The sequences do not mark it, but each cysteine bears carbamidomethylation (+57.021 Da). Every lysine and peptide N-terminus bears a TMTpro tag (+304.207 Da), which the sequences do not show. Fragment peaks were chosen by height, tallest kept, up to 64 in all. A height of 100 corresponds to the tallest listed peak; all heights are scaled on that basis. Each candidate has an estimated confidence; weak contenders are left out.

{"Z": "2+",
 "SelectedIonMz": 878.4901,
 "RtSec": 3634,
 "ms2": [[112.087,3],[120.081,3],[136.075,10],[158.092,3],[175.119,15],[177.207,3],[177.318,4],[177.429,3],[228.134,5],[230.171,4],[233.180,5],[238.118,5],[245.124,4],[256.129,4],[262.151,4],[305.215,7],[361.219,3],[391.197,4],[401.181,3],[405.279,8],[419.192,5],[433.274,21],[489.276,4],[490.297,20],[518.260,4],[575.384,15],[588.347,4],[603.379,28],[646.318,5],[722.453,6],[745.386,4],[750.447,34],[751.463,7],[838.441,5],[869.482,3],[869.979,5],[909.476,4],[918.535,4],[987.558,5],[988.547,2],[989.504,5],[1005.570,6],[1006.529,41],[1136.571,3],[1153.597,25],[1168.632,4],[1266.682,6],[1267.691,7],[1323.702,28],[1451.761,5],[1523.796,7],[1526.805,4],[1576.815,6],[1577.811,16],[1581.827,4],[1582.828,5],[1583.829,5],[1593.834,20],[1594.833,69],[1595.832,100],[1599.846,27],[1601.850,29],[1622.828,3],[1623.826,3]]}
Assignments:
y1	175.119
y2	262.151
y3	361.219
y4	489.276
y5	588.347
y7	838.441
y8	909.476
y9	1006.529
y10	1153.597
y11	1266.682
y12	1323.702
b1	433.274
b2	490.297
b3	603.379
b4	750.447
b6	918.535
b7	1005.570
b8	1168.632
b9	1267.691
y1-NH3	158.092
y2-NH3	245.124
y9-NH3	989.504
y10-NH3	1136.571
b7-H2O	987.558
b7-NH3	988.547
a1	405.279
a3	575.384
a4	722.453
p-H2O 2+	869.482
p-NH3 2+	869.979
int(VQ)	228.134
int(PAS-H2O)	238.118
int(PAS)	256.129
int(YVQ)	391.197
int(PASY)	419.192
int(PASYV)	518.260
int(PASYVQ)	646.318
immonium R-NH3	112.087
immonium F	120.081
immonium Y	136.075
whole tag	305.215
Interpretation: QGIFPASYVQVSR (prob. 99%)
PTMs: only the fixed ones; Elemental formula: C74[13C]7H127N19[15N]2O22; Monoisotopic mass: 1754.9640 Da; Precursor mass error: +0.9 ppm; Bond coverage: 12 of 12; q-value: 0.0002; Species: Homo sapiens; Measured neutral mass: 1754.966 Da

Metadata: The sample was obtained from Homo sapiens. Sample details: material: cells. The protein sample was treated with trypsin for digestion. Fragmentation was done with HCD.